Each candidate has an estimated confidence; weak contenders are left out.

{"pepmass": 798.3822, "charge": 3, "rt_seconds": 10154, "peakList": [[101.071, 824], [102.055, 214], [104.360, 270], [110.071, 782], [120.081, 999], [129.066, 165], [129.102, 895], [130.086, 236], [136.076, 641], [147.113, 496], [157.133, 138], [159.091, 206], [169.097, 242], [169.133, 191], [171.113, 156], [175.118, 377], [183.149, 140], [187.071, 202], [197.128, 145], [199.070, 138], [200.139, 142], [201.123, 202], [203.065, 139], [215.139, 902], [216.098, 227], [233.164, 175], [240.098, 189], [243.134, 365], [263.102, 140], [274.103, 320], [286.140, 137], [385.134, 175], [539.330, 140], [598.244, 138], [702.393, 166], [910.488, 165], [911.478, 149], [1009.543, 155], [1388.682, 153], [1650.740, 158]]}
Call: LEQSDAVDFDTYVAHYHAALK
Reliability: high, 90%
Modified residues: none
Elemental formula: C108H157N27O35
Monoisotopic mass: 2392.1335 Da
Mass error: -3.7 ppm
Bond coverage: 6 of 20
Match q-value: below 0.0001
Protein: Glutamate--cysteine ligase (gshA, Q7WES2)
Residues: 499-519
Taxon: Bordetella bronchiseptica
Observed mass: 2392.125 Da
Fragment assignments:
immonium Q	101.071
immonium E	102.055
immonium H	110.071
immonium F	120.081
y1-H2O	129.102
y1-NH3	130.086
immonium Y	136.076
y1	147.113
AV internal	171.113
DA internal	187.071
SD internal	203.065
a2	215.139
QS internal	216.098
b2	243.134
DF internal	263.102
SDA internal	274.103
DAV internal	286.140
y5	539.330
y6	702.393
y8	910.488
y12	1388.682

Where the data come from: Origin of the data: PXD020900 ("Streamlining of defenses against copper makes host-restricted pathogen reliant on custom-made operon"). Organism: Bordetella bronchiseptica. Conditions of this sample: material: cells; medium: Stainer-Scholte medium. The protein sample was treated with trypsin for digestion. Data were collected on Q Exactive.